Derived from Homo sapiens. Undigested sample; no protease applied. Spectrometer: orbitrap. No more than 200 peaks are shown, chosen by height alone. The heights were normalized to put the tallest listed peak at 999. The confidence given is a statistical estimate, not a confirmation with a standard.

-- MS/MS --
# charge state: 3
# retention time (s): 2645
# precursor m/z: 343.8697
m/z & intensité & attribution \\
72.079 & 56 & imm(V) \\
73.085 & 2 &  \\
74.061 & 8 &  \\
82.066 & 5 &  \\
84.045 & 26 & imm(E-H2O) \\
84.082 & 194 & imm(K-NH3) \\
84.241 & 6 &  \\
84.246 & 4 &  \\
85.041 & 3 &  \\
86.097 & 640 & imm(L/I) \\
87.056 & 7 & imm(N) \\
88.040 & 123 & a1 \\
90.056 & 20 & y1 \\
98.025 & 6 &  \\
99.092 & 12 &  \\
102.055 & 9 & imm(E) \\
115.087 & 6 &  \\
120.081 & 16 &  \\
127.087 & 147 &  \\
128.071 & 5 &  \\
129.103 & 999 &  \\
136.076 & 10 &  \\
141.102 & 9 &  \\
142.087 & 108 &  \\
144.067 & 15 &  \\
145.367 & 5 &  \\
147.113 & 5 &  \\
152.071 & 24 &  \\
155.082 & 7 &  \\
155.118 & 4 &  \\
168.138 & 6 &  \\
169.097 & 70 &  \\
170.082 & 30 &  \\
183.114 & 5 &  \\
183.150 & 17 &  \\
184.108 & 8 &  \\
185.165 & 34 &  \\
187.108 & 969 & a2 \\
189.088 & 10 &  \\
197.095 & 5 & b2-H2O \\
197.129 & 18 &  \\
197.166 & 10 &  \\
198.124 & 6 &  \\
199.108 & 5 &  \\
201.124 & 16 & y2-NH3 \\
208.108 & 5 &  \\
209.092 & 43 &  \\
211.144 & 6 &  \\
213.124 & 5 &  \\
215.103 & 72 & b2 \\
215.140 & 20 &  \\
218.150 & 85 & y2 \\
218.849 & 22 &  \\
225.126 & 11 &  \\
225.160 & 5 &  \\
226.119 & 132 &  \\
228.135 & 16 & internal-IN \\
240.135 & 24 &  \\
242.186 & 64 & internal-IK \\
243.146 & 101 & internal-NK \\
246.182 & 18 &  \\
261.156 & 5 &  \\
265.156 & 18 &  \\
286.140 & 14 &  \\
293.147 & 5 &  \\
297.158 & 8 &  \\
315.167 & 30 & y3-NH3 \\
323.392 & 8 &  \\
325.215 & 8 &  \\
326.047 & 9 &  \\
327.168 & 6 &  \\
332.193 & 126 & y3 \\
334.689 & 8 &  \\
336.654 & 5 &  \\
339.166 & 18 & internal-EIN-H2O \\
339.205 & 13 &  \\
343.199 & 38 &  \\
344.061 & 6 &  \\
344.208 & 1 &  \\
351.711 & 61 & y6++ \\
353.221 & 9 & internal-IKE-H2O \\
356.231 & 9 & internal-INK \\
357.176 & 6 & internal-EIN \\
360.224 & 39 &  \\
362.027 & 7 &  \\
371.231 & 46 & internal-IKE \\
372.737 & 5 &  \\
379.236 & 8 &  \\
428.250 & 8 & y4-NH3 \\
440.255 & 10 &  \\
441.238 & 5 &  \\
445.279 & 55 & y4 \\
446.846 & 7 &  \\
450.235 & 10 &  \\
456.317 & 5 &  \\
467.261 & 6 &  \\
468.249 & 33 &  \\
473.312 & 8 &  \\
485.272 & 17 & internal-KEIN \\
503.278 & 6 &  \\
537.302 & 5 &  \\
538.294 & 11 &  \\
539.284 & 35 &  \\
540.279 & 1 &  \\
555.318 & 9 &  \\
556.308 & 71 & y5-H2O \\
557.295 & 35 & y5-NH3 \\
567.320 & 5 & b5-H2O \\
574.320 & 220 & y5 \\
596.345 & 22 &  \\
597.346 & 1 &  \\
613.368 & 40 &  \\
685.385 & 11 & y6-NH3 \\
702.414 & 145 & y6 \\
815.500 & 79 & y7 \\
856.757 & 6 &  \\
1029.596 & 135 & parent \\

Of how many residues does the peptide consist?
Number of residues: 9.

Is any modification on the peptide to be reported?
The answer is no.

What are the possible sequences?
{"DVIKEINKA": "high, 99%"}

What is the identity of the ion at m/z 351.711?
The ion at m/z 351.711 is y6++, corresponding to the last 6 residues (KEINKA), charge 2+.

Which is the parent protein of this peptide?
SKA complex subunit 1 (SKA1, Q96BD8), residues 163 to 171.